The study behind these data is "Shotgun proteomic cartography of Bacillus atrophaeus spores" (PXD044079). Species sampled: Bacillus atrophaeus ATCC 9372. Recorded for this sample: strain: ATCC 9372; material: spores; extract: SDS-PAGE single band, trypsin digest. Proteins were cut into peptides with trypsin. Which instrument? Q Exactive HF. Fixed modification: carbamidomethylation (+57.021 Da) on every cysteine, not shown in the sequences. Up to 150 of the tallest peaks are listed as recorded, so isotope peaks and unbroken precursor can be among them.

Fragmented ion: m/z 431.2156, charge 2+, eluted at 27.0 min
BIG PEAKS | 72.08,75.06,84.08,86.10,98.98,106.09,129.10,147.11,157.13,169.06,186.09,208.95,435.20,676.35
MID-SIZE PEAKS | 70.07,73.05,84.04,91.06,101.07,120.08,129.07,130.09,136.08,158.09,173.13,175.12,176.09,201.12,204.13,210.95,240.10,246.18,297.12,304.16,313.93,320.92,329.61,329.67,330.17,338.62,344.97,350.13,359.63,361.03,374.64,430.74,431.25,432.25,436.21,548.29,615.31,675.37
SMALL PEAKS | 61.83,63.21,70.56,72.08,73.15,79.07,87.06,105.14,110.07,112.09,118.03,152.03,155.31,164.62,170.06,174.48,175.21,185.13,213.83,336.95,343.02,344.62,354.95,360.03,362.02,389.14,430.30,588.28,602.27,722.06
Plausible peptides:
1) GQQLMER: 99%
PTMs: none
Elemental formula: C34H60N12O12S
Theoretical neutral mass: 860.4174 Da
Mass error: -0.9 ppm
Matched intensity: 25%
Cleavages seen: 5 of 6
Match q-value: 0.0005
Neutral mass: 860.417 Da
Stretches of unproven order: G1-Q2
Fragment annotation: imm. E-H2O (84.04) | imm. L/I (86.10) | imm. Q (101.07) | imm. R-NH3 (112.09) | a2 (158.09) | b2-NH3 (169.06) | b2-NH3 isotope (170.06) | y1 (175.12) | b2 (186.09) | b3-NH3 (297.12) | y2 (304.16) | y5-H2O^2+ (329.67) | y5-H2O^2+ isotope (330.17) | y3 (435.20) | y3 isotope (436.21) | y4 (548.29) | y5 (676.35)